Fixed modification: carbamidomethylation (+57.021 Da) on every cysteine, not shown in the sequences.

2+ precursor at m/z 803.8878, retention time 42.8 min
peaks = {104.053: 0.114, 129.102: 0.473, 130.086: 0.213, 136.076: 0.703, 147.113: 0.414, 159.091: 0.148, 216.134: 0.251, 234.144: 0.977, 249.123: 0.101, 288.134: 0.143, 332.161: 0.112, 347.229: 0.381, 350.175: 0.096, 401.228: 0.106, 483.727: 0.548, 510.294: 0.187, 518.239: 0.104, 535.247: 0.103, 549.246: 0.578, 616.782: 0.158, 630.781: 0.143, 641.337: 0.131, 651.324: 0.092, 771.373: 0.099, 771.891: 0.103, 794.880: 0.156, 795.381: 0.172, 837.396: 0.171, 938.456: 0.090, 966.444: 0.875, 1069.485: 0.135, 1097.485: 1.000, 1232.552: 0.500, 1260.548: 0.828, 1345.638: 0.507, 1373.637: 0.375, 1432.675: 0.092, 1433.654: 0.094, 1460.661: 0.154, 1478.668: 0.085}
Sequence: PFRSYWEMYLSK
How sure: 0.99
Modified residues: none | Chemical formula: C77H107N17O19S | Monoisotopic mass: 1605.7650 Da | Precursor mass error: -2.4 ppm | Share of listed intensity explained: 90% | Bond coverage: 8 of 11 | Measured neutral mass: 1605.761 Da | Residues whose order the peaks leave open: P1-R3, S4-Y5
Peak identities: y1+ at 147.11, y2+ at 234.14, y3+ at 347.23, y4+ at 510.29, y5+ at 641.34, b3+ at 401.23, b5+ at 651.32, b6+ at 837.40, b7+ at 966.44, b7++ at 483.73, b8+ at 1097.49, b8++ at 549.25, b9+ at 1260.55, b9++ at 630.78, b10+ at 1373.64, b11+ at 1460.66, y1-H2O+ at 129.10, y1-NH3+ at 130.09, y2-H2O+ at 216.13, a7+ at 938.46, a8+ at 1069.49, a9+ at 1232.55, a10+ at 1345.64, a11+ at 1432.68, parent-H2O++ at 794.88, parent-NH3++ at 795.38, imm(M) at 104.05, imm(Y) at 136.08, imm(W) at 159.09

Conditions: The sample: run type: standard. The experiment used HCD for fragmentation. The sample consists of synthetic peptides.